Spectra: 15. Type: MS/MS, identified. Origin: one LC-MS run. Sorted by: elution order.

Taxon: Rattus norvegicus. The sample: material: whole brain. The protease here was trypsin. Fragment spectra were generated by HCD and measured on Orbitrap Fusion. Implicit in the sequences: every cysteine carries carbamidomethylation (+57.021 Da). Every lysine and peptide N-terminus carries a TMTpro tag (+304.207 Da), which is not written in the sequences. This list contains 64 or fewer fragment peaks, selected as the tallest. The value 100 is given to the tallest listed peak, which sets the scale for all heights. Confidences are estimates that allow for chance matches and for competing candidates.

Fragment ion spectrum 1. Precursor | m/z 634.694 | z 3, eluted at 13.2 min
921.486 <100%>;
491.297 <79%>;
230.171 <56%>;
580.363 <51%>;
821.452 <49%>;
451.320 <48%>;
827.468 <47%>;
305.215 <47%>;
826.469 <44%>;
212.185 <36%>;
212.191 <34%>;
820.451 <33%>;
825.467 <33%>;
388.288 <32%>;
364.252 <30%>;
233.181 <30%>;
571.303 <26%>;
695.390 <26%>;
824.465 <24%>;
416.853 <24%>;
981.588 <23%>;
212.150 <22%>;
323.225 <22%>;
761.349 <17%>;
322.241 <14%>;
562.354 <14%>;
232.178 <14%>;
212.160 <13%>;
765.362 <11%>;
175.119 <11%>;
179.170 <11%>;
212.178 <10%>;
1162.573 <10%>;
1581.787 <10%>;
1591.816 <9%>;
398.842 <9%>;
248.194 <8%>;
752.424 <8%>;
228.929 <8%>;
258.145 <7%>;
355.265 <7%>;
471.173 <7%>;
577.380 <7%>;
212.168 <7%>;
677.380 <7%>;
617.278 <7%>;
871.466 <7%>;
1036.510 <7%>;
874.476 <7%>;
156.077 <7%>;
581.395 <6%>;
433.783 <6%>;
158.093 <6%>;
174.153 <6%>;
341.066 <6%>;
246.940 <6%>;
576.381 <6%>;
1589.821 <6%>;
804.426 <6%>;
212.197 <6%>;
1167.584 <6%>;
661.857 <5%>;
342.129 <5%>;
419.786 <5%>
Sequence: KEDPEDEK
Reliability: 0.98
Explained intensity: 34%
Peak annotations:
451.320: y1
580.363: y2
695.390: y3
921.486: y5
1036.510: y6
433.783: b2^2
981.588: b3
491.297: b3^2
661.857: b6^2
562.354: y2-18
677.380: y3-18
342.129: internal-EDP
471.173: internal-EDPE
305.215: whole tag

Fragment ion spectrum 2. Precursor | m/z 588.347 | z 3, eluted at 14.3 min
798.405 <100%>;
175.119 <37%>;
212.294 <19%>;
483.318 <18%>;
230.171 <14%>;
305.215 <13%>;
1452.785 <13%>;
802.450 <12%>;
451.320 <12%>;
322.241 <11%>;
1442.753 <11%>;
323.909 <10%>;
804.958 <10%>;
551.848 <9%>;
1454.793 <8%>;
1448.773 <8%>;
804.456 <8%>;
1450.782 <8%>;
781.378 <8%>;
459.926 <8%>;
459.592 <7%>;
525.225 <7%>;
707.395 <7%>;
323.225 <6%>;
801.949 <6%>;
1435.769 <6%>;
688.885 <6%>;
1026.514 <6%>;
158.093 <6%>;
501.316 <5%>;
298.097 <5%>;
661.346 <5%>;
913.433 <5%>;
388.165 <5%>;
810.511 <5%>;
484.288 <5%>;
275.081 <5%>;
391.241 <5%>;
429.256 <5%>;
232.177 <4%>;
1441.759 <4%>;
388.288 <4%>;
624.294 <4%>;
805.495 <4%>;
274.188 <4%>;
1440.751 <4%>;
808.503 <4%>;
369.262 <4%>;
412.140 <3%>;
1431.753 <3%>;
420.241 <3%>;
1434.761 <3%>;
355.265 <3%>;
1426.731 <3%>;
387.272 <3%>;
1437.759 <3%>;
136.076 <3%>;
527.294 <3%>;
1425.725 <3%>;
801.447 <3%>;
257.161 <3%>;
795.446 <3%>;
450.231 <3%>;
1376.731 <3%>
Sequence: KLDHCNIVR
Reliability: 0.99
Explained intensity: 49%
Peak annotations:
175.119: y1
274.188: y2
387.272: y3
501.316: y4
661.346: y5
798.405: y6
913.433: y7
1026.514: y8
369.262: b1^2
483.318: b3^2
551.848: b4^2
688.885: b6^2
158.093: y1-17
257.161: y2-17
484.288: y4-17
781.378: y6-17
275.081: internal-CN
298.097: internal-HC
388.165: internal-CNI
412.140: internal-HCN
525.225: internal-HCNI
305.215: whole tag

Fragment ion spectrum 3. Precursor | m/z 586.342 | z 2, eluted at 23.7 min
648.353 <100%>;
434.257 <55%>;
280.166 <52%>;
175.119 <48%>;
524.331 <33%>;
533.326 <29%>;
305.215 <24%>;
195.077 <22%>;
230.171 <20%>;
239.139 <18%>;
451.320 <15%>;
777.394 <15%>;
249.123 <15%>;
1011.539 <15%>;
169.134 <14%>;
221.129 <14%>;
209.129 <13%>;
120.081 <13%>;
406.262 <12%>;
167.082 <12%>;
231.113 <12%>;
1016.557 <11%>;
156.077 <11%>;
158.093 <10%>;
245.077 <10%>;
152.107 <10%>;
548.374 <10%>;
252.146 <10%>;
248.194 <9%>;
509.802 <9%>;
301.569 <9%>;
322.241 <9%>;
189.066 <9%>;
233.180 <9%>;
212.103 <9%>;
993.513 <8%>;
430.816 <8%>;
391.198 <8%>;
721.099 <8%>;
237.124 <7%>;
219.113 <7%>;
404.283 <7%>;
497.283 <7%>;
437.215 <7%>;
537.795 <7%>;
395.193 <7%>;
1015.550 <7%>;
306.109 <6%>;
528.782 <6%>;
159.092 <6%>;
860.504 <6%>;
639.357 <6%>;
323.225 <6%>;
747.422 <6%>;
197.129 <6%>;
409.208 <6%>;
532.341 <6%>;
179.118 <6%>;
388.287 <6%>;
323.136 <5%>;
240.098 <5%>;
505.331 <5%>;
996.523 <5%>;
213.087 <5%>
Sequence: VEDVLHR
Reliability: 0.95
Explained intensity: 32%
Peak annotations:
175.119: y1
524.331: y4
639.357: y5
404.283: b1
533.326: b2
648.353: b3
747.422: b4
860.504: b5
158.093: y1-17
505.331: a2
305.215: whole tag

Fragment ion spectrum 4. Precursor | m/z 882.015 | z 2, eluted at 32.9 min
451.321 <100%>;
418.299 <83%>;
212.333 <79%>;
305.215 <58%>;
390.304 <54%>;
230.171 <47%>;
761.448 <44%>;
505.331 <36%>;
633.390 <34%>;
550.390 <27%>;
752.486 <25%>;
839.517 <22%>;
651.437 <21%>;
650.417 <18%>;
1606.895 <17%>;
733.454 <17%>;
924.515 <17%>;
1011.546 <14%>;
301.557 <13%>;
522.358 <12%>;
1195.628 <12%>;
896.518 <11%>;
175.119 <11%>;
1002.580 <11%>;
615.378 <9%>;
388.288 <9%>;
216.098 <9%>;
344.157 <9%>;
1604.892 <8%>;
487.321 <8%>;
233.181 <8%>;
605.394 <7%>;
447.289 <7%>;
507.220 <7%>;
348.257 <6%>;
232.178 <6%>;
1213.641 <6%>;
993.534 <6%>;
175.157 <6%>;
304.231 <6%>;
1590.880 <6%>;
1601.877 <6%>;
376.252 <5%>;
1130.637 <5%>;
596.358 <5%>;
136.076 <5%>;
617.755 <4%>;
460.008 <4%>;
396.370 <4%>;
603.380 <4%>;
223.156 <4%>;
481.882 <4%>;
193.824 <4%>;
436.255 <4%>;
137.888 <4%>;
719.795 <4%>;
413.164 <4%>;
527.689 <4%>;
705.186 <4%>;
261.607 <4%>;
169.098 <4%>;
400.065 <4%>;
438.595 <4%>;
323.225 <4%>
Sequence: LSQQYSTTVK
Reliability: 0.99
Explained intensity: 65%
Peak annotations:
451.321: y1
550.390: y2
651.437: y3
752.486: y4
839.517: y5
1002.580: y6
1130.637: y7
418.299: b1
505.331: b2
633.390: b3
761.448: b4
924.515: b5
1011.546: b6
1213.641: b8
487.321: b2-18
615.378: b3-18
993.534: b6-18
1195.628: b8-18
390.304: a1
605.394: a3
733.454: a4
896.518: a5
216.098: internal-SQ
344.157: internal-SQQ
507.220: internal-SQQY
136.076: imm. Y
305.215: whole tag

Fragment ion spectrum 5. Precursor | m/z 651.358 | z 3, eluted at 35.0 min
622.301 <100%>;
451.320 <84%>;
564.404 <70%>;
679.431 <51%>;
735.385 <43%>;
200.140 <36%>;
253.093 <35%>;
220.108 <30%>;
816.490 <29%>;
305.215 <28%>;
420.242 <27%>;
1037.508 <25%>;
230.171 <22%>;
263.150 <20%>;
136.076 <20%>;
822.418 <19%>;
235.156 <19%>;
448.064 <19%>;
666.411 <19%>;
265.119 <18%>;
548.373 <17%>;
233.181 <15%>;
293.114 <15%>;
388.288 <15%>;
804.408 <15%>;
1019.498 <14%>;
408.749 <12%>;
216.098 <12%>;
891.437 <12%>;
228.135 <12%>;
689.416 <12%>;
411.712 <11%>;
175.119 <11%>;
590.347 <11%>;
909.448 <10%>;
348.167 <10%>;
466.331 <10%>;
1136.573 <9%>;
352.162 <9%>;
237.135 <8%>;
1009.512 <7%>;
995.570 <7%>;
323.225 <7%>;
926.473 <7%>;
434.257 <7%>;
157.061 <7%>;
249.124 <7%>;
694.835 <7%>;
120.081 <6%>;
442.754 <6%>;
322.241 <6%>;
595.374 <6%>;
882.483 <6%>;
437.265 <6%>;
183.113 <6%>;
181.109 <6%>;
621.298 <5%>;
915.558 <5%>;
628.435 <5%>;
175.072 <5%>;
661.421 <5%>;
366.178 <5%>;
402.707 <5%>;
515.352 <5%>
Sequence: DSDLSSQVHDLK
Reliability: 0.99
Explained intensity: 64%
Peak annotations:
451.320: y1
564.404: y2
679.431: y3
816.490: y4
408.749: y4^2
915.558: y5
420.242: b1
622.301: b3
735.385: b4
822.418: b5
909.448: b6
1037.508: b7
1136.573: b8
694.835: b10^2
661.421: y3-18
804.408: b5-18
891.437: b6-18
1019.498: b7-18
1009.512: a7
157.061: internal-SS-18
175.072: internal-SS
200.140: internal-QV-28
216.098: internal-SQ
228.135: internal-QV
237.135: internal-VH
253.093: internal-HD
352.162: internal-VHD
366.178: internal-HDL
305.215: whole tag

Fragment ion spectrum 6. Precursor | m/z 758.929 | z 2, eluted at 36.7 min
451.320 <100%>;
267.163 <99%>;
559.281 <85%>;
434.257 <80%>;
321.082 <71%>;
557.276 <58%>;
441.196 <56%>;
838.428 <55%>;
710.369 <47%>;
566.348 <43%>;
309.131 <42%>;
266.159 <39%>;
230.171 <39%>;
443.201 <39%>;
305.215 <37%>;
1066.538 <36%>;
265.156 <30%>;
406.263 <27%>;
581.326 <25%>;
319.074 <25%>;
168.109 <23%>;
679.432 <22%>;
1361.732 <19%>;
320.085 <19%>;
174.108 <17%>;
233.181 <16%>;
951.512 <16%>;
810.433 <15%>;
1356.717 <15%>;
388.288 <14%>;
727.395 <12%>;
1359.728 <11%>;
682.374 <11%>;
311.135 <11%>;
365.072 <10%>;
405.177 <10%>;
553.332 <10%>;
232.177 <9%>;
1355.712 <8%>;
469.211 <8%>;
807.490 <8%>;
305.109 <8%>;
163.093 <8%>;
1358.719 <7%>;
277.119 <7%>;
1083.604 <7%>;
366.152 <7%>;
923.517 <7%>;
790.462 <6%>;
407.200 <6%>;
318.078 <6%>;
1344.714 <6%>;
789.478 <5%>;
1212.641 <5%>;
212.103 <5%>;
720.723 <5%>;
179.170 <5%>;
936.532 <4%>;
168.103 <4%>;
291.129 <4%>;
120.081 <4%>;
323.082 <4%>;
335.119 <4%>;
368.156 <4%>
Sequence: EFEQIDK
Reliability: 0.99
Explained intensity: 40%
Peak annotations:
451.320: y1
566.348: y2
679.432: y3
807.490: y4
936.532: y5
1083.604: y6
434.257: b1
581.326: b2
710.369: b3
838.428: b4
951.512: b5
1066.538: b6
789.478: y4-18
790.462: y4-17
406.263: a1
553.332: a2
682.374: a3
810.433: a4
923.517: a5
405.177: internal-FEQ
120.081: imm. F
305.215: whole tag

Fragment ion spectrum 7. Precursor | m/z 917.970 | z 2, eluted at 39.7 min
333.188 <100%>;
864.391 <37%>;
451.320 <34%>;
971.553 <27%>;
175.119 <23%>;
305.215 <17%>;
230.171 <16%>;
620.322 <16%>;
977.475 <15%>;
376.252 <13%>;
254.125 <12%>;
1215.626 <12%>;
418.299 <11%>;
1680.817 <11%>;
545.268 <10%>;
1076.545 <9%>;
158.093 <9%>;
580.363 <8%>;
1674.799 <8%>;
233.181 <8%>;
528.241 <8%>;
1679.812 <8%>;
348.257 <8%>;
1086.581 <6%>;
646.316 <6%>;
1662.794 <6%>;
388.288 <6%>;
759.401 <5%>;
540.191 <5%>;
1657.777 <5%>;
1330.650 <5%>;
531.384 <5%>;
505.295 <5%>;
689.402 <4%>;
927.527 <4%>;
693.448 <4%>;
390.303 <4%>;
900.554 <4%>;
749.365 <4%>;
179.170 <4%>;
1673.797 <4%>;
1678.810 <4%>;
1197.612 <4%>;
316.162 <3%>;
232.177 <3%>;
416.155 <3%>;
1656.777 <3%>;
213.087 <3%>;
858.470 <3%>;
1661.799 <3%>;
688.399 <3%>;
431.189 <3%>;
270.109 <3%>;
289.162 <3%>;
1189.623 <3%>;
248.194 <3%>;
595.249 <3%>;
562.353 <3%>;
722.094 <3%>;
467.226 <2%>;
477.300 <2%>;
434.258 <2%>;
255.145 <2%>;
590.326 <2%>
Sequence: AEDEDIVLTPDGTR
Reliability: 0.99
Explained intensity: 63%
Peak annotations:
175.119: y1
333.188: y3
545.268: y5
646.316: y6
759.401: y7
858.470: y8
971.553: y9
1086.581: y10
1215.626: y11
1330.650: y12
376.252: b1
505.295: b2
620.322: b3
749.365: b4
864.391: b5
977.475: b6
1076.545: b7
1189.623: b8
158.093: y1-17
316.162: y3-17
431.189: y4-17
528.241: y5-17
1197.612: y11-18
348.257: a1
477.300: a2
213.087: internal-PD
270.109: internal-PDG
305.215: whole tag

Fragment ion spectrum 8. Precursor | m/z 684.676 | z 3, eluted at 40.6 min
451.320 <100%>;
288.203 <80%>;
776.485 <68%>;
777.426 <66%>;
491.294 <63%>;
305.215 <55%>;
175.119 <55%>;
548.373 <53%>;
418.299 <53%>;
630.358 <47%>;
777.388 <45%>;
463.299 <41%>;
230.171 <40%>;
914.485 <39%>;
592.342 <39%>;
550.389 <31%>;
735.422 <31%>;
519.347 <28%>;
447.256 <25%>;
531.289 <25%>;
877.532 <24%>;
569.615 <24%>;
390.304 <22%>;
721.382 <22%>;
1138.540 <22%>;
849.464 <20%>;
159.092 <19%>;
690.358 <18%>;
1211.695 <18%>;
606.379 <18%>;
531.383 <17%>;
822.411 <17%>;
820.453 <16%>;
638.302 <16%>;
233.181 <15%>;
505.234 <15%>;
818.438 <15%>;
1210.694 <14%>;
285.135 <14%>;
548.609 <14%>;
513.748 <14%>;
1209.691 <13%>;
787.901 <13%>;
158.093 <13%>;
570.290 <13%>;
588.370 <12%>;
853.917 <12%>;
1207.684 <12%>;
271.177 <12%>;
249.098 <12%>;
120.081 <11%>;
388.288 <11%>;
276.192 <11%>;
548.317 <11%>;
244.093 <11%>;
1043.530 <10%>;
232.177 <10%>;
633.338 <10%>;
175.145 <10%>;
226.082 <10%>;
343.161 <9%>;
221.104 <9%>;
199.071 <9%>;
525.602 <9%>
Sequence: LTSENCEHFVNELR
Reliability: 0.99
Explained intensity: 40%
Peak annotations:
175.119: y1
288.203: y2
531.289: y4
630.358: y5
777.426: y6
914.485: y7
1043.530: y8
418.299: b1
519.347: b2
606.379: b3
735.422: b4
849.464: b5
1138.540: b7
638.302: b8^2
158.093: y1-17
271.177: y2-17
588.370: b3-18
390.304: a1
343.161: internal-VNE
120.081: imm. F
305.215: whole tag

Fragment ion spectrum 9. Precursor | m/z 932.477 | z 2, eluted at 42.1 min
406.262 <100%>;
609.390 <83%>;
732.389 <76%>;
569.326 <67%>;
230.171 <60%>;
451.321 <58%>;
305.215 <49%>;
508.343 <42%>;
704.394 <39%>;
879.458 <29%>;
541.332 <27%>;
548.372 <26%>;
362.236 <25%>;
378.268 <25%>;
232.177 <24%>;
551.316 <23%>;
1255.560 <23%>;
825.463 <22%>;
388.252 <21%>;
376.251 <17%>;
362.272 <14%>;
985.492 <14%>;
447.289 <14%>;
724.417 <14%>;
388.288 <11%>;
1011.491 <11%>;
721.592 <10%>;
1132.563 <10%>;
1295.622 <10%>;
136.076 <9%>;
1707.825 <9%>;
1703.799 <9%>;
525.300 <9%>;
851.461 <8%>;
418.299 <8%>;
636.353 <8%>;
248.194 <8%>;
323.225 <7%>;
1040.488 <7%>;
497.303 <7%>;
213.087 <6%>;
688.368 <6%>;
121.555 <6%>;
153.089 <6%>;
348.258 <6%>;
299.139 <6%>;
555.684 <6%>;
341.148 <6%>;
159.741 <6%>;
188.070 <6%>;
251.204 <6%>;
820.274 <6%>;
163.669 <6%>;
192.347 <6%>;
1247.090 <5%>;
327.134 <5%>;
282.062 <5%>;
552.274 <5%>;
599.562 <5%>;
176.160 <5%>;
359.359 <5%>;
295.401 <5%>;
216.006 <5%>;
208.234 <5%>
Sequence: TYYFCTDTGK
Reliability: 0.99
Explained intensity: 63%
Peak annotations:
451.321: y1
508.343: y2
609.390: y3
724.417: y4
825.463: y5
985.492: y6
1132.563: y7
1295.622: y8
406.262: b1
569.326: b2
732.389: b3
879.458: b4
1255.560: b7
551.316: b2-18
378.268: a1
541.332: a2
704.394: a3
851.461: a4
299.139: internal-YY-28
327.134: internal-YY
136.076: imm. Y
305.215: whole tag

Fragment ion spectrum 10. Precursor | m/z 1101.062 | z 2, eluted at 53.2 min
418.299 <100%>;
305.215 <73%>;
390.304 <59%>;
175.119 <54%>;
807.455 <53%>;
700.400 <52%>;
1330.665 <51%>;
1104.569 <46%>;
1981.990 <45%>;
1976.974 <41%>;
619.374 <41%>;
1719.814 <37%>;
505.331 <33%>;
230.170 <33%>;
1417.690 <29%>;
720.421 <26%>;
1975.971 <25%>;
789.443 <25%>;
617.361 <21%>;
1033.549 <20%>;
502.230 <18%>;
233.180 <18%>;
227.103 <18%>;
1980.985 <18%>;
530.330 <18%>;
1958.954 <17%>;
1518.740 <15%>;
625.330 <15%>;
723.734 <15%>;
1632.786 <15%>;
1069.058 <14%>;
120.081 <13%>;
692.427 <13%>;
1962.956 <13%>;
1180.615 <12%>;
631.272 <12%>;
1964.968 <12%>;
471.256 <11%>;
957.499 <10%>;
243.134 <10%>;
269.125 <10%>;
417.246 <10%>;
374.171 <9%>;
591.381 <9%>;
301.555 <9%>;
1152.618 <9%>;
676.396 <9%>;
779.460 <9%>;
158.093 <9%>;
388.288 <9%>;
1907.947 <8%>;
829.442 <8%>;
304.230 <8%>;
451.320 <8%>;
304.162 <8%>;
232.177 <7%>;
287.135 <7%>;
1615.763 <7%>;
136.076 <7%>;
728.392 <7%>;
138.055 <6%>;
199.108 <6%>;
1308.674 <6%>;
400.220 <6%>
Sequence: LSNTSPEFQEM[Oxidation]SLLER
Reliability: 0.99
Explained intensity: 71%
Peak annotations:
175.119: y1
304.162: y2
417.246: y3
530.330: y4
617.361: y5
418.299: b1
505.331: b2
619.374: b3
720.421: b4
807.455: b5
1033.549: b7
1180.615: b8
1308.674: b9
158.093: y1-17
287.135: y2-17
400.220: y3-17
700.400: y6-64
829.442: y7-64
957.499: y8-64
1104.569: y9-64
1330.665: y11-64
1417.690: y12-64
1518.740: y13-64
1632.786: y14-64
1719.814: y15-64
789.443: b5-18
390.304: a1
591.381: a3
692.427: a4
779.460: a5
1152.618: a8
1069.058: precursor-64^2
374.171: internal-PEF
502.230: internal-PEFQ
631.272: internal-PEFQE
120.081: imm. F
305.215: whole tag

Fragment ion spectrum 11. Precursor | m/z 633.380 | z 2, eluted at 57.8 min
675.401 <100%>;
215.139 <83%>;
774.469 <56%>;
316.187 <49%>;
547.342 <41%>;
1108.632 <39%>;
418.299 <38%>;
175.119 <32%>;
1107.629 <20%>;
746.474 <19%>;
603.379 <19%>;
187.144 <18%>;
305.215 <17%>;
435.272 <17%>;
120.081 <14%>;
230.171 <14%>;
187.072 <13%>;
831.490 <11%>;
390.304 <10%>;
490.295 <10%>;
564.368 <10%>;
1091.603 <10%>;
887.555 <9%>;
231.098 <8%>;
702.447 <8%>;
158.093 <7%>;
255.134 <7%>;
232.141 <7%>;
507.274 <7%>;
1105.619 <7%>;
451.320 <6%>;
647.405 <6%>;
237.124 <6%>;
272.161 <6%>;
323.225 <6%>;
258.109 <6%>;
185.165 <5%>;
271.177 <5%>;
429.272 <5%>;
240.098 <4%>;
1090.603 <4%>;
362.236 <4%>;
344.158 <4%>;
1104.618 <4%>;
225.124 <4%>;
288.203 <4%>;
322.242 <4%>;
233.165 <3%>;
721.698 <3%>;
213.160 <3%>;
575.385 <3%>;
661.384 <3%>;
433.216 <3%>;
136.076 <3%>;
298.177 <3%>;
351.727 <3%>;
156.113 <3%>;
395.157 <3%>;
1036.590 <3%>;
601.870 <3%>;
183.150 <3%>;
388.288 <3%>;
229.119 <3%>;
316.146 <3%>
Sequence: GQLVEFLR
Reliability: 0.99
Explained intensity: 18%
Peak annotations:
175.119: y1
288.203: y2
435.272: y3
362.236: b1
490.295: b2
603.379: b3
702.447: b4
831.490: b5
158.093: y1-17
271.177: y2-17
575.385: a3
120.081: imm. F
305.215: whole tag

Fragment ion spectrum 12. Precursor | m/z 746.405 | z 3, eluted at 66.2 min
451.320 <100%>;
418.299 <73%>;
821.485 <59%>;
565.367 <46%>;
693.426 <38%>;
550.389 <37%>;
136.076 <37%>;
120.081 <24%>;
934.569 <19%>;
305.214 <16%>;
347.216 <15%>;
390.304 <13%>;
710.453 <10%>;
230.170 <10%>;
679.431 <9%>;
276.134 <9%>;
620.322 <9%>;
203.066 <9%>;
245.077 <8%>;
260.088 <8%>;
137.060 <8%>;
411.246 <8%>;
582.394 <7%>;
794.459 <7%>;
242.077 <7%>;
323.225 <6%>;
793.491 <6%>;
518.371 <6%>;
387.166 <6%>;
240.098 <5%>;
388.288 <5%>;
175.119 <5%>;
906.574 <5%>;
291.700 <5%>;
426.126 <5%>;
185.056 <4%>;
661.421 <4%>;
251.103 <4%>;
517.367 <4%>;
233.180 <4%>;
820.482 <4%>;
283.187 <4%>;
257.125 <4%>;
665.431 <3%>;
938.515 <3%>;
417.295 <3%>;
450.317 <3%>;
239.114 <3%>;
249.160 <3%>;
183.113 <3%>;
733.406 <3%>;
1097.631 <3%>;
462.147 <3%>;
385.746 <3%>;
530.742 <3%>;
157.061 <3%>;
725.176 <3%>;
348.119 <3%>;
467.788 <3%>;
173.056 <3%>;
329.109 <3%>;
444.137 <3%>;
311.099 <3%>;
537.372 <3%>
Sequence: LFQQIYSDGSDEVK
Reliability: 0.99
Explained intensity: 77%
Peak annotations:
451.320: y1
550.389: y2
679.431: y3
794.459: y4
938.515: y6
418.299: b1
565.367: b2
693.426: b3
821.485: b4
934.569: b5
1097.631: b6
661.421: y3-18
390.304: a1
537.372: a2
665.431: a3
793.491: a4
906.574: a5
173.056: internal-DG
185.056: internal-SD-18
203.066: internal-SD
242.077: internal-SDG-18
245.077: internal-DE
251.103: internal-YS
257.125: internal-QQ
260.088: internal-SDG
276.134: internal-FQ
120.081: imm. F
136.076: imm. Y
305.214: whole tag

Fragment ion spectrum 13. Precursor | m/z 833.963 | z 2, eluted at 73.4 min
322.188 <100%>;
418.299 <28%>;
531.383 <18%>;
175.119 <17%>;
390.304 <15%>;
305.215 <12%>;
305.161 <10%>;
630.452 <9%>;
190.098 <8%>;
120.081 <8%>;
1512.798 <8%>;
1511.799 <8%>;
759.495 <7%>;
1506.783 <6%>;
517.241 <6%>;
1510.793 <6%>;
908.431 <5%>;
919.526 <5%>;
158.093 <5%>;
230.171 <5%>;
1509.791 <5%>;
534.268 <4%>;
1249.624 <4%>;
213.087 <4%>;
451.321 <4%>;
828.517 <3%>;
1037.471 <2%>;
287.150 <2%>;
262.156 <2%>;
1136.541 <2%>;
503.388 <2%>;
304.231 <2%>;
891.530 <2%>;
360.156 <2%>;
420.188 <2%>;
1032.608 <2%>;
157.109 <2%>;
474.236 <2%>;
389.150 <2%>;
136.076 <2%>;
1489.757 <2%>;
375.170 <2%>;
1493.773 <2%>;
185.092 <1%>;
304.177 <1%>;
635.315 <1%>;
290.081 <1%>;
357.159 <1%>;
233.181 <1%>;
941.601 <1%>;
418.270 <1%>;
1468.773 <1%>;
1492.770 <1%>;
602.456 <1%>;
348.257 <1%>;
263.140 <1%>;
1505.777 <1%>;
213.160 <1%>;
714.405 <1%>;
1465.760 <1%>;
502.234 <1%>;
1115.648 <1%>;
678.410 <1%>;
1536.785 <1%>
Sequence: ILVECLTPDFR
Reliability: 0.99
Explained intensity: 79%
Peak annotations:
175.119: y1
322.188: y2
534.268: y4
635.315: y5
908.431: y7
1037.471: y8
1136.541: y9
1249.624: y10
418.299: b1
531.383: b2
630.452: b3
759.495: b4
919.526: b5
1032.608: b6
157.109: y1-18
158.093: y1-17
304.177: y2-18
305.161: y2-17
420.188: y3-17
517.241: y4-17
1115.648: b7-18
390.304: a1
503.388: a2
602.456: a3
891.530: a5
185.092: internal-PD-28
213.087: internal-PD
213.160: internal-LV
290.081: internal-EC
357.159: internal-CLT-18
360.156: internal-PDF
375.170: internal-CLT
389.150: internal-VEC
502.234: internal-LVEC
120.081: imm. F
305.215: whole tag

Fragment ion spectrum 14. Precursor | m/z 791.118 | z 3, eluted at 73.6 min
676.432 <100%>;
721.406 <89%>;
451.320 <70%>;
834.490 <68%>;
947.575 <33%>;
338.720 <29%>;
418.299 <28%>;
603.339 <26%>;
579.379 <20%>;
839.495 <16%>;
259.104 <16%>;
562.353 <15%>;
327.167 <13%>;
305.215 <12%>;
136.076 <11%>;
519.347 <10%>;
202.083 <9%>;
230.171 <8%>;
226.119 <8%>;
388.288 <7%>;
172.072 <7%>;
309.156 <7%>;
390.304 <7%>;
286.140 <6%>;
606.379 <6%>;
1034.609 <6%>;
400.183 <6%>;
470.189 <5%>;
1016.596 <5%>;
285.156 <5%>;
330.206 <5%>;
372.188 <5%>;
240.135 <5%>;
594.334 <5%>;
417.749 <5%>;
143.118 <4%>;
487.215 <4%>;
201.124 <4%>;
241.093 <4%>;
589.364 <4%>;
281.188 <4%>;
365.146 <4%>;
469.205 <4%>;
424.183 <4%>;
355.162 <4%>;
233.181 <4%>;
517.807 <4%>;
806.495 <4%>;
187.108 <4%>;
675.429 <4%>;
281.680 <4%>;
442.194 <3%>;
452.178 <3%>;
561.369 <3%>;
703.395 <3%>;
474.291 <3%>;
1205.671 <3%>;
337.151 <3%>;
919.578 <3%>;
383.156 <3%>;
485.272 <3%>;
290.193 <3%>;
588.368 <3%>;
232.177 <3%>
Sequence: ITSDLLSNGIDVYPQK
Reliability: 0.99
Explained intensity: 81%
Peak annotations:
451.320: y1
579.379: y2
290.193: y2^2
676.432: y3
338.720: y3^2
839.495: y4
418.299: b1
519.347: b2
606.379: b3
721.406: b4
834.490: b5
947.575: b6
1034.609: b7
1205.671: b9
561.369: y2-18
562.353: y2-17
281.680: y2-17^2
330.206: y3-17^2
588.368: b3-18
703.395: b4-18
1016.596: b7-18
390.304: a1
806.495: a5
919.578: a6
172.072: internal-NG
201.124: internal-LS
202.083: internal-SN
226.119: internal-PQ
241.093: internal-SNG-18
259.104: internal-SNG
285.156: internal-NGI
286.140: internal-GID
372.188: internal-LSNG
400.183: internal-NGID
136.076: imm. Y
305.215: whole tag

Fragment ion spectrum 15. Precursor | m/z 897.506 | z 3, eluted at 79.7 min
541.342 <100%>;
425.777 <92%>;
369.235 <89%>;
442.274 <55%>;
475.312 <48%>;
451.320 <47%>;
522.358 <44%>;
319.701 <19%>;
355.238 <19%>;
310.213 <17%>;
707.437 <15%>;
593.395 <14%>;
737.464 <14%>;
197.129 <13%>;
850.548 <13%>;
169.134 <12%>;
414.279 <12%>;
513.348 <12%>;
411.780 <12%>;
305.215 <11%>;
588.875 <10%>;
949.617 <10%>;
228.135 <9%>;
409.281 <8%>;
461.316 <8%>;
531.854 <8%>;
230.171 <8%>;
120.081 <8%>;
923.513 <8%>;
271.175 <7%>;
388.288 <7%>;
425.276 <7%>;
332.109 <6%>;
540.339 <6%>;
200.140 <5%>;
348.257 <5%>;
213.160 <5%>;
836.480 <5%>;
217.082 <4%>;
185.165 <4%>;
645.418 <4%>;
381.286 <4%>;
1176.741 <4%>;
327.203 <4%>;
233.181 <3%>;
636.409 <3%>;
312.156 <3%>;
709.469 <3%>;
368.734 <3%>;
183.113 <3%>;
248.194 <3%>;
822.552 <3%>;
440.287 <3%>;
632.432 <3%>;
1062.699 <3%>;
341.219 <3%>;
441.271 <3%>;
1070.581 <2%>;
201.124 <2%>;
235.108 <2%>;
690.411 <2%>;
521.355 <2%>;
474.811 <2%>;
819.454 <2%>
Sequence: HVPVLVLNISEDFSENAAK
Reliability: 0.99
Explained intensity: 89%
Peak annotations:
451.320: y1
522.358: y2
593.395: y3
707.437: y4
836.480: y5
923.513: y6
1070.581: y7
442.274: b1
541.342: b2
271.175: b2^2
319.701: b3^2
737.464: b4
369.235: b4^2
850.548: b5
425.777: b5^2
949.617: b6
475.312: b6^2
1062.699: b7
531.854: b7^2
1176.741: b8
588.875: b8^2
645.418: b9^2
690.411: y4-17
819.454: y5-17
636.409: b9-18^2
414.279: a1
513.348: a2
709.469: a4
822.552: a5
169.134: internal-VP-28
183.113: internal-IS-18
185.165: internal-VL-28
197.129: internal-VP
200.140: internal-LN-28
201.124: internal-IS
213.160: internal-VL
217.082: internal-SE
228.135: internal-LN
235.108: internal-FS
310.213: internal-PVL
327.203: internal-VLN
332.109: internal-SED
341.219: internal-LNI
409.281: internal-VPVL
440.287: internal-LVLN
120.081: imm. F
305.215: whole tag